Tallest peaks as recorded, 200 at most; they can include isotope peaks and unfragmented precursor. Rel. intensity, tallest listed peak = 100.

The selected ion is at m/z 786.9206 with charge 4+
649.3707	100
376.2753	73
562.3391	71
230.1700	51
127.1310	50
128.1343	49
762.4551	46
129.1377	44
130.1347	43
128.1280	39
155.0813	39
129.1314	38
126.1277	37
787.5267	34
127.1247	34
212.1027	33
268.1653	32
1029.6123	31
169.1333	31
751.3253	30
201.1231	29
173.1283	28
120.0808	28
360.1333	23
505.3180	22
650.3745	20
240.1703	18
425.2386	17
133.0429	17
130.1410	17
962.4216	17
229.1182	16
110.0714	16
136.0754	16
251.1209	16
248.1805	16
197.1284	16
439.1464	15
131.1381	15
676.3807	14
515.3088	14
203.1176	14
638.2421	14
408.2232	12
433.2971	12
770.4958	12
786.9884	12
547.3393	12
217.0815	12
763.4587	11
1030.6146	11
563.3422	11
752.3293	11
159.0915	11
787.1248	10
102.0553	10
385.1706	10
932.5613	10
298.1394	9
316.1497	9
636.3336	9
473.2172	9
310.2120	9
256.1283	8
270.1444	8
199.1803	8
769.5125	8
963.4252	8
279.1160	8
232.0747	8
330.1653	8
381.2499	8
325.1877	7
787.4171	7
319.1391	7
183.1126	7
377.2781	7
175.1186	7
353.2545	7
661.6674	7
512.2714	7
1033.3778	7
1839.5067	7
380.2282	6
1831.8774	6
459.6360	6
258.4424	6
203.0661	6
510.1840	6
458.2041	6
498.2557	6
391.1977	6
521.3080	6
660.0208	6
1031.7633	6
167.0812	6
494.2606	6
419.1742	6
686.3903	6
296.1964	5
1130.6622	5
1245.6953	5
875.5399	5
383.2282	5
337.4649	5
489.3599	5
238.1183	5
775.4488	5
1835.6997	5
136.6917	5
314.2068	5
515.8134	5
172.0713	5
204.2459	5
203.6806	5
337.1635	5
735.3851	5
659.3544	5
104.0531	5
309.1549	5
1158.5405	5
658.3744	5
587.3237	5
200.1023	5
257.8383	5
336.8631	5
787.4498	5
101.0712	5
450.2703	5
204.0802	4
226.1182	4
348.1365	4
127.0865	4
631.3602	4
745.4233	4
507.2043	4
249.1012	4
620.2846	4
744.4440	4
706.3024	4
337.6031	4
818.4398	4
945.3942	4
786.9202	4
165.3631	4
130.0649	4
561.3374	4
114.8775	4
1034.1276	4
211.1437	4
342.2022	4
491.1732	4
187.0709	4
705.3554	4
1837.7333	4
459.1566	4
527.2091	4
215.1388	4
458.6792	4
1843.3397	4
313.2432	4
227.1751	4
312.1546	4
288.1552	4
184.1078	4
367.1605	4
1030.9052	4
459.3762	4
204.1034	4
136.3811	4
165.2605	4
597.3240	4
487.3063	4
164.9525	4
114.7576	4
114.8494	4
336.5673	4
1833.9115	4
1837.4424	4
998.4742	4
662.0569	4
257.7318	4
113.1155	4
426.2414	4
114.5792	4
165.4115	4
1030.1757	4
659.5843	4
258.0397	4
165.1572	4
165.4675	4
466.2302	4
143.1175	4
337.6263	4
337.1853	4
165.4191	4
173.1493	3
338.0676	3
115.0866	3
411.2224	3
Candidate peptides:
1) FMC[Carbamidomethyl]AQLPNPVLDSISIIDTPGILSGEK[TMT6plex] (prob. 0.99)
Elemental formula: C137[13C]4H231N32[15N]O43S2 | Calculated mass: 3143.6449 Da | Precursor mass error: +2.7 ppm | Cleavages seen: 17 of 26 | Source protein: EH domain-containing protein 1 (Ehd1, Q9WVK4) | Position in protein: 136-162 | Taxon: Mus musculus | Order not fixed by the main ion series: F1-M2, P7-N8, P9-V10, L11-I17
Peak annotations: 101.0712 is immonium Q, 102.0553 is immonium E, 104.0531 is immonium M, 120.0808 is immonium F, 126.1277 is reporter ion, 127.1247 is reporter ion, 127.1310 is reporter ion, 128.1280 is reporter ion, 128.1343 is reporter ion, 129.1314 is reporter ion, 129.1377 is reporter ion, 130.1347 is reporter ion, 130.1410 is reporter ion, 131.1381 is reporter ion, 133.0429 is immonium C(cam), 230.1700 is intact tag, 238.1183 is internal-TPG-H2O, 251.1209 is a2, 256.1283 is internal-TPG, 268.1653 is internal-PGI, 270.1444 is internal-SIS-H2O, 279.1160 is b2, 288.1552 is internal-SIS, 296.1964 is internal-ISI-H2O, 298.1394 is internal-LDS-H2O, 309.1549 is internal-PNP, 310.2120 is internal-PVL, 312.1546 is internal-IDT-H2O, 314.2068 is internal-ISI, 316.1497 is internal-LDS, 325.1877 is y4²⁺, 330.1653 is internal-IDT, 342.2022 is internal-IID, 360.1333 is internal-C[Carbamidomethyl]AQ, 376.2753 is y1, 377.2781 is y1 iso1, 381.2499 is internal-PGIL, 408.2232 is internal-PNPV, 425.2386 is internal-PVLD, 426.2414 is internal-PVLD iso1, 439.1464 is b3, 473.2172 is internal-C[Carbamidomethyl]AQL, 487.3063 is y2-H2O, 491.1732 is internal-MC[Carbamidomethyl]AQ, 505.3180 is y2, 510.1840 is b4, 512.2714 is internal-PVLDS, 515.3088 is y8²⁺, 515.8134 is y8²⁺ iso1, 521.3080 is internal-PNPVL, 562.3391 is y3, 563.3422 is y3 iso1, 631.3602 is y4-H2O, 636.3336 is internal-PNPVLD, 638.2421 is b5, 649.3707 is y4, 650.3745 is y4 iso1, 744.4440 is y5-H2O, 745.4233 is y5-NH3, 751.3253 is b6, 752.3293 is b6 iso1, 762.4551 is y5, 763.4587 is y5 iso1, 786.9202 is precursor⁴⁺, 875.5399 is y6, 932.5613 is y7, 945.3942 is b8-NH3, 962.4216 is b8, 963.4252 is b8 iso1, 1029.6123 is y8, 1030.6146 is y8 iso1, 1130.6622 is y9, 1158.5405 is b10, 1245.6953 is y10

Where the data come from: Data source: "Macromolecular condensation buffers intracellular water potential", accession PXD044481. The sample comes from Mus musculus. Conditions of this sample: material: primary lung fibroblasts; tmt channels: control, hypoosmotic, hyperosmotic, low temperature, high temperature (duplicates) mixed in one run. Protein digestion was performed with trypsin. Data were collected with HCD fragmentation on Q Exactive.